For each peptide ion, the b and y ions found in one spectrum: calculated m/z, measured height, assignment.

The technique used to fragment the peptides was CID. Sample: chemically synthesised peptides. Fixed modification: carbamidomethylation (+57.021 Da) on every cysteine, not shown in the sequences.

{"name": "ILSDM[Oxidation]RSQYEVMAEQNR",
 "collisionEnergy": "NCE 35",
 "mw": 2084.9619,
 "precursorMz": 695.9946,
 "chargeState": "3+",
 "mzs": [227.175, 289.162, 374.674, 417.220, 424.208, 429.234, 474.234, 546.263, 555.766, 570.261, 617.300, 620.287, 669.822, 677.806, 732.371, 735.342, 748.341, 770.860, 829.375, 835.382, 847.409, 886.888, 899.411, 930.404, 947.461, 956.432, 976.452, 986.946, 1110.525, 1139.515, 1239.567, 1338.636],
 "intensities": [5, 3, 4, 9, 4, 2, 2, 22, 5, 3, 35, 18, 31, 13, 1, 24, 21, 18, 10, 6, 12, 5, 6, 100, 3, 2, 4, 8, 3, 3, 1, 2],
 "label": ["b2", "y2", "y6 2+", "y3", "y7 2+", "b4", "b8 2+", "y4", "b9 2+", "y9 2+", "y5", "b10 2+", "b11 2+", "y11 2+", "b6", "b12 2+", "y6", "b13 2+", "y13 2+", "b14 2+", "y7", "y14 2+", "b15 2+", "y15 2+", "b8", "b16 2+", "y8", "y16 2+", "b9", "y9", "b10", "b11"]}

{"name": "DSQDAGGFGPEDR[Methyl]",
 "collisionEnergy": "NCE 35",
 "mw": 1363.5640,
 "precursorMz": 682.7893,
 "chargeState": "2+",
 "mzs": [304.162, 331.125, 367.677, 396.188, 433.204, 446.152, 460.217, 517.189, 530.257, 574.210, 581.760, 587.278, 625.276, 631.232, 734.347, 778.300, 791.368, 835.322, 848.390, 919.427, 1034.454, 1061.417, 1176.444],
 "intensities": [4, 4, 1, 3, 1, 10, 2, 23, 20, 13, 16, 100, 6, 12, 21, 48, 33, 11, 77, 21, 18, 3, 3],
 "label": ["y2", "b3", "y6 2+", "y7 2+", "y3", "b4", "y9 2+", "b5", "y4", "b6", "y11 2+", "y5", "y12 2+", "b7", "y6", "b8", "y7", "b9", "y8", "y9", "y10", "b11", "b12"]}

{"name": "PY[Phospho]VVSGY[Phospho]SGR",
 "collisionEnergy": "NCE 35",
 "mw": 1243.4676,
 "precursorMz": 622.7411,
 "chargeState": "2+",
 "mzs": [175.119, 232.140, 319.172, 341.090, 353.631, 440.158, 452.700, 539.227, 562.202, 574.215, 683.280, 706.256, 805.324, 904.392, 926.310, 1013.342, 1070.363, 1147.422],
 "intensities": [2, 3, 10, 49, 3, 52, 2, 69, 6, 39, 3, 100, 58, 50, 6, 2, 25, 7],
 "label": ["y1", "y2", "y3", "b2", "y6 2+", "b3", "y8 2+", "b4", "y4", "y9 2+", "b6", "y6", "y7", "y8", "b7", "b8", "b9", "y9"]}

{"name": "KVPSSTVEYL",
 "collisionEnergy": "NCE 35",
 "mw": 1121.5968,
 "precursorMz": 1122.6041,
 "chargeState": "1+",
 "mzs": [600.335, 699.404, 711.356, 828.446, 895.441, 991.509, 994.509],
 "intensities": [3, 17, 2, 29, 100, 58, 12],
 "label": ["b6", "b7", "y6", "b8", "y8", "b9", "y9"]}

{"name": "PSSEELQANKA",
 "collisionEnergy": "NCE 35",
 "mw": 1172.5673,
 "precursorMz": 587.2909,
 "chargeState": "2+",
 "mzs": [185.092, 218.150, 332.193, 387.211, 401.167, 403.230, 451.733, 495.249, 530.209, 531.289, 538.765, 542.767, 643.293, 644.373, 771.352, 773.415, 842.389, 902.458, 956.432, 989.490, 1076.522],
 "intensities": [5, 18, 32, 7, 23, 45, 12, 8, 80, 75, 40, 38, 75, 70, 73, 42, 42, 25, 40, 100, 42],
 "label": ["b2", "y2", "y3", "y7 2+", "b4", "y4", "y8 2+", "y9 2+", "b5", "y5", "y10 2+", "b10 2+", "b6", "y6", "b7", "y7", "b8", "y8", "b9", "y9", "y10"]}

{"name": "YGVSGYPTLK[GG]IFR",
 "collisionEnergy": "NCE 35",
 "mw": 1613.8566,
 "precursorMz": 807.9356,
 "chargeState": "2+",
 "mzs": [320.160, 322.187, 407.193, 435.271, 446.274, 464.214, 494.801, 576.332, 604.843, 627.277, 647.346, 648.359, 677.409, 697.893, 720.880, 724.330, 726.404, 790.493, 825.378, 891.541, 938.462, 988.594, 1151.657, 1180.600, 1208.679, 1293.684, 1295.711, 1440.752],
 "intensities": [1, 3, 2, 5, 1, 3, 8, 2, 2, 18, 1, 15, 10, 4, 1, 2, 4, 12, 2, 4, 4, 100, 9, 3, 12, 3, 7, 3],
 "label": ["b3", "y2", "b4", "y3", "y6 2+", "b5", "y7 2+", "y8 2+", "y9 2+", "b6", "b11 2+", "y10 2+", "y4", "y11 2+", "b12 2+", "b7", "y12 2+", "y5", "b8", "y6", "b9", "y7", "y8", "b10", "y9", "b11", "y10", "b12"]}

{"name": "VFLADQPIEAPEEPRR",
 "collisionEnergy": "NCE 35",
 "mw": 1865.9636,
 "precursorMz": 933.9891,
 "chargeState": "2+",
 "mzs": [428.273, 492.249, 546.292, 548.791, 557.315, 597.317, 661.347, 674.351, 718.860, 754.379, 771.404, 783.411, 810.921, 846.933, 854.448, 983.490, 1013.530, 1084.567, 1193.627, 1310.663, 1439.705, 1507.750, 1620.834, 1692.859],
 "intensities": [64, 7, 7, 7, 25, 25, 100, 14, 11, 11, 4, 21, 14, 4, 68, 4, 14, 18, 18, 7, 7, 11, 4, 7],
 "label": ["y3", "y8 2+", "b5", "y9 2+", "y4", "y10 2+", "y11 2+", "b6", "y12 2+", "y13 2+", "b7", "y6", "y14 2+", "b15 2+", "y7", "y8", "b9", "b10", "y10", "b12", "b13", "y13", "y14", "b15"]}

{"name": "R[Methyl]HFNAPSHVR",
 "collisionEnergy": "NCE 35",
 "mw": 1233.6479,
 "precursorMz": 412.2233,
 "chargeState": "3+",
 "mzs": [154.595, 175.119, 206.127, 228.129, 274.187, 285.151, 298.169, 308.183, 320.669, 333.688, 369.196, 390.709, 455.251, 464.243, 481.241, 498.278, 530.775, 569.294, 595.331, 640.331, 666.368, 780.411],
 "intensities": [1, 5, 3, 6, 5, 100, 67, 12, 79, 22, 4, 18, 7, 9, 4, 18, 2, 9, 81, 35, 9, 2],
 "label": ["b2 2+", "y1", "y3 2+", "b3 2+", "y2", "b4 2+", "y5 2+", "b2", "b5 2+", "y6 2+", "b6 2+", "y7 2+", "b3", "y8 2+", "b8 2+", "y4", "b9 2+", "b4", "y5", "b5", "y6", "y7"]}

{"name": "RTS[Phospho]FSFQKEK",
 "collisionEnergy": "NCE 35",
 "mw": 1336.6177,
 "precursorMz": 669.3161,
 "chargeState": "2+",
 "mzs": [258.156, 276.155, 340.192, 403.665, 404.250, 425.154, 457.243, 531.742, 532.309, 572.223, 591.266, 596.263, 659.255, 679.377, 766.409, 806.323, 913.478, 934.382, 1062.477, 1080.476, 1181.524, 1191.519],
 "intensities": [43, 18, 5, 4, 17, 12, 14, 5, 12, 26, 13, 100, 7, 19, 26, 7, 45, 33, 24, 15, 6, 4],
 "label": ["b2", "y2", "y5 2+", "b6 2+", "y3", "b3", "y7 2+", "b8 2+", "y4", "b4", "y9 2+", "b9 2+", "b5", "y5", "y6", "b6", "y7", "b7", "b8", "y8", "y9", "b9"]}

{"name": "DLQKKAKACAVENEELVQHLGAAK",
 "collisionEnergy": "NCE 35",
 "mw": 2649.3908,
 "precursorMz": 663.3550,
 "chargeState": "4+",
 "mzs": [218.150, 229.118, 242.142, 289.187, 298.679, 346.208, 355.873, 357.177, 362.709, 406.753, 412.243, 442.272, 459.293, 468.785, 485.272, 486.257, 512.939, 522.287, 529.272, 533.306, 536.618, 557.805, 572.286, 589.961, 596.352, 597.828, 607.340, 609.980, 613.367, 643.003, 654.849, 656.339, 671.861, 680.018, 684.404, 685.690, 719.370, 722.716, 724.410, 728.882, 731.376, 765.414, 769.070, 788.078, 793.404, 804.423, 808.101, 812.499, 823.478, 835.436, 845.795, 857.925, 883.536, 884.438, 914.467, 919.957, 936.562, 964.001, 984.004, 1019.523, 1028.031, 1043.567, 1065.605, 1083.570, 1096.560, 1114.604, 1213.672],
 "intensities": [2, 3, 1, 2, 4, 13, 1, 4, 1, 7, 13, 3, 18, 15, 3, 2, 2, 4, 6, 10, 1, 10, 13, 4, 37, 18, 19, 8, 6, 4, 19, 2, 8, 9, 4, 4, 13, 35, 47, 19, 19, 11, 36, 8, 42, 16, 17, 48, 33, 28, 3, 100, 3, 12, 75, 8, 15, 21, 1, 6, 18, 1, 4, 2, 2, 1, 1],
 "label": ["y2", "b2", "y7 3+", "y3", "y6 2+", "y4", "y10 3+", "b3", "y7 2+", "b7 2+", "y8 2+", "b8 2+", "y5", "y9 2+", "b4", "b13 3+", "y14 3+", "b9 2+", "b14 3+", "y10 2+", "y15 3+", "b10 2+", "b15 3+", "y16 3+", "y6", "y11 2+", "b11 2+", "b16 3+", "b5", "b17 3+", "y12 2+", "y18 3+", "b12 2+", "y19 3+", "b6", "b18 3+", "y13 2+", "y20 3+", "y7", "b13 2+", "b19 3+", "y21 3+", "b20 3+", "b21 3+", "b14 2+", "y15 2+", "y22 3+", "b7", "y8", "b23 3+", "y23 3+", "b15 2+", "b8", "y16 2+", "b16 2+", "y17 2+", "y9", "b17 2+", "y18 2+", "y19 2+", "b18 2+", "b9", "y10", "y20 2+", "b19 2+", "b10", "b11"]}

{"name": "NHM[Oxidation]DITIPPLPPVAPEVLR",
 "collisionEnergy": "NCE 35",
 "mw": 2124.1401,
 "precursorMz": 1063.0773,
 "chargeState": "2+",
 "mzs": [514.171, 613.367, 627.255, 684.404, 728.303, 805.424, 806.495, 841.387, 880.525, 938.440, 977.578, 1006.056, 1035.493, 1148.577, 1187.715, 1284.767, 1397.851, 1498.899, 1512.788, 1611.983],
 "intensities": [1, 3, 5, 2, 3, 2, 6, 34, 2, 1, 18, 2, 4, 6, 2, 100, 3, 4, 1, 2],
 "label": ["b4", "y5", "b5", "y6", "b6", "b15 2+", "y15 2+", "b7", "y8", "b8", "y9", "y18 2+", "b9", "b10", "y11", "y12", "y13", "y14", "b14", "y15"]}

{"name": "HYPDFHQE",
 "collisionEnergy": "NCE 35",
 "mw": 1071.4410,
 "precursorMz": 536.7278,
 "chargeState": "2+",
 "mzs": [276.119, 301.130, 399.172, 413.178, 463.201, 468.198, 513.209, 560.246, 660.278, 772.326, 797.337, 935.389],
 "intensities": [5, 82, 3, 6, 27, 5, 29, 33, 3, 100, 15, 10],
 "label": ["y2", "b2", "b6 2+", "y3", "b7 2+", "y7 2+", "b4", "y4", "b5", "y6", "b6", "y7"]}

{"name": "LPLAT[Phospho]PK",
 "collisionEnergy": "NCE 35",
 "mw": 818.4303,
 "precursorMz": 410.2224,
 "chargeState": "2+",
 "mzs": [147.113, 211.144, 244.166, 305.154, 324.228, 353.680, 395.265, 425.180, 496.217, 576.279, 609.301, 706.354],
 "intensities": [1, 9, 17, 5, 3, 100, 2, 2, 8, 8, 30, 17],
 "label": ["y1", "b2", "y2", "y5 2+", "b3", "y6 2+", "b4", "y3", "y4", "b5", "y5", "y6"]}

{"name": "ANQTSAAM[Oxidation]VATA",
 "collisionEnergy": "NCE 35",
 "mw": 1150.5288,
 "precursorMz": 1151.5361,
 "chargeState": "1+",
 "mzs": [415.194, 508.244, 573.263, 579.281, 644.300, 650.318, 737.350, 791.335, 838.398, 890.404, 961.441, 966.456, 1062.488],
 "intensities": [2, 2, 2, 4, 8, 2, 5, 21, 6, 74, 72, 2, 100],
 "label": ["b4", "y5", "b6", "y6", "b7", "y7", "y8", "b8", "y9", "b9", "b10", "y10", "b11"]}